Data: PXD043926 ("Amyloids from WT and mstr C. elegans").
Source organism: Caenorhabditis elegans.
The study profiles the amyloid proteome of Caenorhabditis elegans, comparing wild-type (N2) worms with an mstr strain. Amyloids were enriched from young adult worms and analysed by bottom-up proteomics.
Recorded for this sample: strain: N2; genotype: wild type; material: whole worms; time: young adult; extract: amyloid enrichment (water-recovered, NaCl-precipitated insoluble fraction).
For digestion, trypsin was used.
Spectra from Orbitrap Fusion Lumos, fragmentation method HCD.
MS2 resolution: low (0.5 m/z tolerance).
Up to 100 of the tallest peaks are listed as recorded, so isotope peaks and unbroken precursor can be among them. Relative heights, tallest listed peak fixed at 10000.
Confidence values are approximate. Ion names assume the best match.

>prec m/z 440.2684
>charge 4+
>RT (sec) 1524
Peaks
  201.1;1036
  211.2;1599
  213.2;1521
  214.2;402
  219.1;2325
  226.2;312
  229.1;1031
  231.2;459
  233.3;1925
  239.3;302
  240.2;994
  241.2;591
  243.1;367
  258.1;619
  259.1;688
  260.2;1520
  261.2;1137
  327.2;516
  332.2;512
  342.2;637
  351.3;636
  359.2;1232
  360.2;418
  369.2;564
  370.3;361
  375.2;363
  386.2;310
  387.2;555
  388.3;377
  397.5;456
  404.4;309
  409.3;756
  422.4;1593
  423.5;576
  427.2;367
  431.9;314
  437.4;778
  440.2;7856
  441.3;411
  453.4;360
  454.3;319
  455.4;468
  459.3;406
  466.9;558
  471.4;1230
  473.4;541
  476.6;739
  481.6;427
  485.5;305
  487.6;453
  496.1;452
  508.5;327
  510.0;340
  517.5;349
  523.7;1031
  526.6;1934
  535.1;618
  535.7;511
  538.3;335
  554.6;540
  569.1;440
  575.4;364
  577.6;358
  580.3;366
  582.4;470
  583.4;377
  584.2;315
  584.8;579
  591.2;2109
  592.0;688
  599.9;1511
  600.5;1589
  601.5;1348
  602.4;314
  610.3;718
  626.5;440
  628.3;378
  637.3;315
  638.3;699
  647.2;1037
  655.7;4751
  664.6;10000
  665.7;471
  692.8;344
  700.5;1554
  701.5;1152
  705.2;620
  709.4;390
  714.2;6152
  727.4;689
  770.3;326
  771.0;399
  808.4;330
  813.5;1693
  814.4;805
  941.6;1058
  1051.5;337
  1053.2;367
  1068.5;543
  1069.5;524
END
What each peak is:
y2	260.2
y3	359.2
y6	700.5
y7	813.5
y8	941.6
y8++	471.4
y10++	599.9
y11++	664.6
y12++	714.2
b2	219.1
b3	332.2
b2-H2O	201.1
y11-H2O++ or y11-NH3++	655.7
y3 isotope	360.2
y7 isotope	814.4
First choice: AFLVEEQKIVNKVIK
How sure: high, 99%
Mods: none; Calculated monoisotopic mass: 1757.0451 Da; Precursor mass error: -0.3 ppm; Share of listed intensity explained: 37%; Bond coverage: 9 of 14; Source protein: Large ribosomal subunit protein eL34 (rpl-34, A3QMC5); Observed mass: 1757.044 Da; Order taken from the database: A1-F2, E6-Q7, V10-K12, I14-K15